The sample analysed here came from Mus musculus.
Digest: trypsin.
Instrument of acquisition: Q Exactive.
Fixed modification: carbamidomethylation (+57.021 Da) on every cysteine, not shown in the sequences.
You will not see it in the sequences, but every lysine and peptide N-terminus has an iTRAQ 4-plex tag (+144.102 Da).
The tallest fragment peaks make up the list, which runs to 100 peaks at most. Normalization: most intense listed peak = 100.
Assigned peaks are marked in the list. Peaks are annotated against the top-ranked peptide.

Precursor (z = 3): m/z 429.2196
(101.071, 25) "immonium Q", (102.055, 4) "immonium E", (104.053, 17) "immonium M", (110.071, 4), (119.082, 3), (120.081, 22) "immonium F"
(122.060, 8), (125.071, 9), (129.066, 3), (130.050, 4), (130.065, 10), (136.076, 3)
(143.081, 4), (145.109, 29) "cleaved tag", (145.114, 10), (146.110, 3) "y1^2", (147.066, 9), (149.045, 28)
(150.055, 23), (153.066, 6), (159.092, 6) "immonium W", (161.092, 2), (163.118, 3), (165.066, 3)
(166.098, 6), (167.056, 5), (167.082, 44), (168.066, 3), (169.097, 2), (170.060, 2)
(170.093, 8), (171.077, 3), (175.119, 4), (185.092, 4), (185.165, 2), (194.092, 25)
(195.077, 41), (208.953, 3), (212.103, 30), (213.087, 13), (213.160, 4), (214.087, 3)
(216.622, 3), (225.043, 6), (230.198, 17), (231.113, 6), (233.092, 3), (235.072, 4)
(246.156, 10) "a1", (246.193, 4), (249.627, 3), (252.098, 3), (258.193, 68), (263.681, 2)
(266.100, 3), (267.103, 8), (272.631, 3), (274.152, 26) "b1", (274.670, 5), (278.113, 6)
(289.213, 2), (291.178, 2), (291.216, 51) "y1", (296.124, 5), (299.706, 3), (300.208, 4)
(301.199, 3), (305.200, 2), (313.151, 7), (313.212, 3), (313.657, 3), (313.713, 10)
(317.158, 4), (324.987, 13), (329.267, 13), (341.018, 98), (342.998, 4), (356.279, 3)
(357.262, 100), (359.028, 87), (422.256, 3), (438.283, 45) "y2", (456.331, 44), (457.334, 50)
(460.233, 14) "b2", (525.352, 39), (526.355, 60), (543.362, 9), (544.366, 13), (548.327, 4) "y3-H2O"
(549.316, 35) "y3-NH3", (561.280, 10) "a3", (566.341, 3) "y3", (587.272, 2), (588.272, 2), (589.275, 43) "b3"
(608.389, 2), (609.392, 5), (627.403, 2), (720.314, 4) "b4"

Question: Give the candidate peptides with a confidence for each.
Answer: EWEMQFK
Probability correct: 0.99
Other possibilities: none found